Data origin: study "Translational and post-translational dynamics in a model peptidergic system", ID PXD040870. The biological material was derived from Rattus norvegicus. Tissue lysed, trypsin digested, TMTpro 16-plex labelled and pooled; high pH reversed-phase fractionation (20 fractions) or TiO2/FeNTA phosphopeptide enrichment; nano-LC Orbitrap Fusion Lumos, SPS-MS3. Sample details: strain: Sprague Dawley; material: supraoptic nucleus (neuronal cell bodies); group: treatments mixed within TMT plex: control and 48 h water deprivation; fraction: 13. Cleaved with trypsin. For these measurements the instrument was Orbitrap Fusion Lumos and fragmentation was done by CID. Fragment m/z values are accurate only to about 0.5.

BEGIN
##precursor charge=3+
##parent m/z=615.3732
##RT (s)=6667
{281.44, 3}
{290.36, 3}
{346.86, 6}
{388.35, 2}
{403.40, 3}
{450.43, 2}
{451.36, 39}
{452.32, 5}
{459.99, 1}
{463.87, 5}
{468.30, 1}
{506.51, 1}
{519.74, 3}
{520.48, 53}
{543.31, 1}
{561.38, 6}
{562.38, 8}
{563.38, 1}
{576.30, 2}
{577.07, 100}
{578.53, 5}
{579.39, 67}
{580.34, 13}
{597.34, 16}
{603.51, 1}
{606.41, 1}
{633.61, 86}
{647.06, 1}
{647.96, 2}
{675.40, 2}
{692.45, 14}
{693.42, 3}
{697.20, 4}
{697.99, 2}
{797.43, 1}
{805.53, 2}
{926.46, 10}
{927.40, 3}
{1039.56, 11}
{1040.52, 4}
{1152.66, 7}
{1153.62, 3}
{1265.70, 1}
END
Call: (+304.21)-LDTYEILIQK(+304.21) 0.99
Modified residues: a TMTpro tag on the N-terminus and a TMTpro tag on K10; Chemical formula: C73[13C]14H144N14[15N]4O24; Precursor error: +1.4 ppm; Intensity explained: 93%; Cleavages seen: 6 of 9; Protein: Transferrin receptor protein 1 (Tfrc, Q99376); Organism: Rattus norvegicus; Stretches of unproven order: L1-Y4
Fragment ions: 577.07 -> b7++ | 633.61 -> b8++ | 579.39 -> y2 | 520.48 -> b6++ | 451.36 -> y1 | 597.34 -> y7-NH3++ or y7-H2O++ | 692.45 -> y3 | 580.34 -> y2 isotope | 1039.56 -> b6 | 926.46 -> b5 | 562.38 -> y2-NH3 | 1152.66 -> b7 | 346.86 -> y3++ | 561.38 -> y2-H2O | 463.87 -> b5++ | 452.32 -> y1 isotope | 1040.52 -> b6 isotope | 1153.62 -> b7 isotope | 693.42 -> y3 isotope | 290.36 -> y2++ | 927.40 -> b5 isotope | 403.40 -> y4++ | 805.53 -> y4 | 1265.70 -> b8 | 563.38 -> y2-NH3 isotope | 797.43 -> b4